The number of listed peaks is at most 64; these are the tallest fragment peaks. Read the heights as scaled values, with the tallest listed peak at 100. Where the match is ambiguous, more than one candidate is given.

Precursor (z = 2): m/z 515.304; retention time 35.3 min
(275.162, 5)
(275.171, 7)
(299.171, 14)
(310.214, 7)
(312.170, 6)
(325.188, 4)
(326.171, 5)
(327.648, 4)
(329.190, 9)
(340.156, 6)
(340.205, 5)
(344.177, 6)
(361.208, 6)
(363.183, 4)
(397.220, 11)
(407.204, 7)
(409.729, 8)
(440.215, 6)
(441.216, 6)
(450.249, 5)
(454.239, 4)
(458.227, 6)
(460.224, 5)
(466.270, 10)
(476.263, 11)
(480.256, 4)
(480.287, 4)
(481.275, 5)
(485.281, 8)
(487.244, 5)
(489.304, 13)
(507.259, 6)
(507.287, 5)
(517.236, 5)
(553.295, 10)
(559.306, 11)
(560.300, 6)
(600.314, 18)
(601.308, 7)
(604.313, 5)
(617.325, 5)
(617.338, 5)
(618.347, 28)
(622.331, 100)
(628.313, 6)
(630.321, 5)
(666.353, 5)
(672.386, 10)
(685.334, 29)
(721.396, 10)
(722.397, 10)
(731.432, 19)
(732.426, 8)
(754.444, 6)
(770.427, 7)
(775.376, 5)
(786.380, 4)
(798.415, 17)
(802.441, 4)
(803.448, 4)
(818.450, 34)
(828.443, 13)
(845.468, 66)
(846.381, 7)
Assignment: AINLETIQK
Estimated confidence: almost certain, 99%
Could also be: none found
PTMs: none
Formula: C45H80N12O15
Monoisotopic mass: 1028.5866 Da
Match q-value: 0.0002
Precursor neutral mass: 1028.593 Da
Order not fixed by the main ion series: A1-I2, T6-I7, Q8-K9
Matched peaks: [(275.171, "y(2)"), (489.304, "y(4)"), (618.347, "y(5)"), (731.432, "y(6)"), (845.468, "y(7)"), (299.171, "b(3)"), (828.443, "y(7)-NH3"), (458.227, "NLET internal")]

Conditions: Species: Phocaeicola dorei CL02T00C15. Recorded for this sample: strain: CL02T00C15; medium: SAB+ broth. Protease used: trypsin. These spectra were measured on timsTOF Pro.